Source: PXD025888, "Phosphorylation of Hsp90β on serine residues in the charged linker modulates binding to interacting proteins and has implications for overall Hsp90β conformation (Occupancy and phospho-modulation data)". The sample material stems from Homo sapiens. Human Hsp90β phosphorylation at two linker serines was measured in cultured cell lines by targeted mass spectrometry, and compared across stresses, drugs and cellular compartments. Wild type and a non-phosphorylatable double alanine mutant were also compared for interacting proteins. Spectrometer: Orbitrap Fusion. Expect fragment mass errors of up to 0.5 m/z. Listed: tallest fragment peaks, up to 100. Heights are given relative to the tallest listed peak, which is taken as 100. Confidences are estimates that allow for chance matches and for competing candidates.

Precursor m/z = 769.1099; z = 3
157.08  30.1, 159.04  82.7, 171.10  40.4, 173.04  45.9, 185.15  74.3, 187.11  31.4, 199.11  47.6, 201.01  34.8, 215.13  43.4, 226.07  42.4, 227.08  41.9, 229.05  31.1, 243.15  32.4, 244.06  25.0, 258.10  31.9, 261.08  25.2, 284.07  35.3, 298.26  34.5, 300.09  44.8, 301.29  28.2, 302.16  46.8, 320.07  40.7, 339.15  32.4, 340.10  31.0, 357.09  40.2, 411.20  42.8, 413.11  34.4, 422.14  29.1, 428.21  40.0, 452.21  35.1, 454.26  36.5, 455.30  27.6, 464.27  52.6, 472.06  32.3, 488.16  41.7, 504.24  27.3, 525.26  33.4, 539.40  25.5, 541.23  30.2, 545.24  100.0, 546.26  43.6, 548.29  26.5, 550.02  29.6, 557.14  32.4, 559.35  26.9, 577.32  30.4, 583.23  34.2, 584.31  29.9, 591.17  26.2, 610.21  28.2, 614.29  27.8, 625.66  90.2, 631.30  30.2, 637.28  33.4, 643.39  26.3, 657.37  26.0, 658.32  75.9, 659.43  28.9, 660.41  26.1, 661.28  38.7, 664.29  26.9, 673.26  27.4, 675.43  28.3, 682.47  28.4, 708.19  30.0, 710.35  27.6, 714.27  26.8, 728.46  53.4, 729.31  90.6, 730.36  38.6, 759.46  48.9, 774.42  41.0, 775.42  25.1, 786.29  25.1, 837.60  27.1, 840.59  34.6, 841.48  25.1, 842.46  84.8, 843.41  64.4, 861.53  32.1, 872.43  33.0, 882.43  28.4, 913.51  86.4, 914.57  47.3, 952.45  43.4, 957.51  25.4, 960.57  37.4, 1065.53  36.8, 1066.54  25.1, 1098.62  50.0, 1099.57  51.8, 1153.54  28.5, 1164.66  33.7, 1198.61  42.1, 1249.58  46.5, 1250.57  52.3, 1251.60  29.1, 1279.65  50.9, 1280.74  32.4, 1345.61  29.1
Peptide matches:
- SVK[Label:13C(6)15N(2)]PQILSVFGDIALAIGGEFK[Label:13C(6)15N(2)]	almost certain
Molecular formula: C95[13C]12H173N21[15N]4O30
Theoretical neutral mass: 2304.3064 Da
Mass error: +0.6 ppm
Bond coverage: 16 of 21
Measured neutral mass: 2304.308 Da
Stretches of unproven order: S1-V2, K3-Q5, G19-E20, F21-K22
Fragment ions: 545.24 is y5; 729.31 is y7; 913.51 is y9; 842.46 is y8; 159.04 is a2; 658.32 is y6; 1279.65 is b12; 914.57 is y9 iso1; 302.16 is y2; 546.26 is y5 iso1; 1198.61 is y12; 488.16 is y4; 774.42 is b7; 661.28 is b6; 730.36 is y7 iso1; 960.57 is b9; 1164.66 is b11; 1280.74 is b12 iso1; 861.53 is b8; 187.11 is b2; 1345.61 is y13; 659.43 is y6 iso1; 673.26 is y13^2; 664.29 is y13-H2O^2; 548.29 is b5; 643.39 is b6-H2O; 775.42 is b7 iso1